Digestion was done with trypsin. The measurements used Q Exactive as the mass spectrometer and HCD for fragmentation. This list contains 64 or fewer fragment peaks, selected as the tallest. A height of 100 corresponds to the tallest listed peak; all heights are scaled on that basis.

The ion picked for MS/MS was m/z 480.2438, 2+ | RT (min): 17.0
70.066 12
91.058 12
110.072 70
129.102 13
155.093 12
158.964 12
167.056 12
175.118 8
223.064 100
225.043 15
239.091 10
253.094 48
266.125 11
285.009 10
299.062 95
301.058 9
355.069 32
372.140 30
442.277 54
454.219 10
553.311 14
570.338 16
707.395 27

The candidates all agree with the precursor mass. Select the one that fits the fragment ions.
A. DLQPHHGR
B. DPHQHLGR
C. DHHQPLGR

DHHQPLGR, option C. b and y ions that find a matching peak: 1 for A, 1 for B and 5 for C.

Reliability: 0.99
Fragment matches: 70.066 immonium P, 110.072 immonium H, 175.118 y1, 253.094 b2, 266.125 internal HQ, 372.140 b3-H2O, 442.277 y4, 553.311 y5-NH3, 570.338 y5, 707.395 y6